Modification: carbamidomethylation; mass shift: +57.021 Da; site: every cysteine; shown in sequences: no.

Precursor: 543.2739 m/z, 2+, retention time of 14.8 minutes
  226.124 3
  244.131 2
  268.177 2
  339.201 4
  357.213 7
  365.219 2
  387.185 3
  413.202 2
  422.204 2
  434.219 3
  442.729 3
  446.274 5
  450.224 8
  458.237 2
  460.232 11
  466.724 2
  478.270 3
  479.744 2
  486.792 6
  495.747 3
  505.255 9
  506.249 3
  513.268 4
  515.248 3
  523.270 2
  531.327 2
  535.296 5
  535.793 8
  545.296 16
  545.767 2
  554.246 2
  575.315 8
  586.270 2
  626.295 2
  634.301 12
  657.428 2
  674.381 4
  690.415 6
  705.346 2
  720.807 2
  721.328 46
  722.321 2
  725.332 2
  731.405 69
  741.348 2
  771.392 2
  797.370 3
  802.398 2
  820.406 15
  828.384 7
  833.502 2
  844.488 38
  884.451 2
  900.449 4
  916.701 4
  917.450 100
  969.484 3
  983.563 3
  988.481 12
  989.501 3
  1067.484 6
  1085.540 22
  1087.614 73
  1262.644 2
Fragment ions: 434.219 = y3 +VCR | 505.255 = y4 +A | 634.301 = y5 +E | 721.328 = y6 +S | 820.406 = y7 +V | 917.450 = y8 +P | 988.481 = y9 +A | 365.219 = b4 | 802.398 = y7-18 | 450.224 = y8-18(2+) | 1085.540 = p | 387.185 = int(VSEA) | 413.202 = int(PVSE)
Peptide: PAPVSEAVCR
Probability: 99%
Molecular formula: C45H76N14O15S
Share of listed intensity explained: 40%
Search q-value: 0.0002
Protein match: Calpastatin (CAST, P20810)
Protein positions: 400-409
Precursor neutral mass: 1084.533 Da

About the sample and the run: Taxonomy: Homo sapiens. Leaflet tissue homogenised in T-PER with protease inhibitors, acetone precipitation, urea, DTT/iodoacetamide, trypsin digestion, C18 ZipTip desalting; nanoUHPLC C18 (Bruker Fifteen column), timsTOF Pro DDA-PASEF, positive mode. The proteins had been digested by trypsin.